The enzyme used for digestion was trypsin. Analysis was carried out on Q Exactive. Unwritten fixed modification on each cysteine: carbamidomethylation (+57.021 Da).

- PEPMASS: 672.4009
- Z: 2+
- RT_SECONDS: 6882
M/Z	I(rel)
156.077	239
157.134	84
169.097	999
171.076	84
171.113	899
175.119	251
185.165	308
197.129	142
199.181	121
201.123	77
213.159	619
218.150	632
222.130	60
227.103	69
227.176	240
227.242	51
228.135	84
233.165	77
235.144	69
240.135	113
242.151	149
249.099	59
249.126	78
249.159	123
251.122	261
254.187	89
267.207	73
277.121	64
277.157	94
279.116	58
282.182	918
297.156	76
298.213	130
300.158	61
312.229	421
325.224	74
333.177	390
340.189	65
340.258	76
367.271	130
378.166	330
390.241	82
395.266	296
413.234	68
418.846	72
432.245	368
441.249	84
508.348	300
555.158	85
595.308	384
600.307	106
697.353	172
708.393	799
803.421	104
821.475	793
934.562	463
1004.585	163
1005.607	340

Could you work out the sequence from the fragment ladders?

A neutral mass of 1342.787 Da follows from the precursor at m/z 672.4009 with charge 2+.

For the y series, read from the C-terminus and start from water plus a proton (19.018):
y2 218.150: +199.132 = maybe A + K; order not shown
y3 333.177: +115.027 = D
y4 432.245: +99.068 = V
y5 595.308: +163.063 = Y
y6 708.393: +113.085 = L/I
y7 821.475: +113.082 = L/I
y8 934.562: +113.087 = L/I
y9 1005.607: +71.045 = A
Last y -> MH+ (whole peptide): 338.19 = a gap, left open

Reading from the N-terminal end, the b series starts at a proton (1.007):
b2 171.113: +170.106 = maybe A + V, or G + L/I; order not shown
b3 242.151: +71.038 = A

Across the two ladders, b 242.151 to the complement of y 1005.607: 97.04 = P

Partial sequence: {170.106}APALLLYVD{199.132}. L stands for leucine or isoleucine, which have the same mass.

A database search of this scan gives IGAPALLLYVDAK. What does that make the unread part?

170.106 Da is IG, whose residues add up to 170.106.
199.132 Da is AK, whose residues add up to 199.132.
Peptide mass: 1342.786 Da (calculated).

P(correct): 99%
Labelled peaks: {"171.113": "b2", "201.123": "y2-NH3", "218.150": "y2", "240.135": "APA internal", "242.151": "b3", "282.182": "PAL internal", "297.156": "GAPA internal", "298.213": "ALL internal", "333.177": "y3", "340.258": "LLL internal", "378.166": "YVD internal", "390.241": "LLY internal", "395.266": "PALL internal", "432.245": "y4", "508.348": "PALLL internal", "595.308": "y5", "708.393": "y6", "821.475": "y7", "934.562": "y8", "1005.607": "y9"}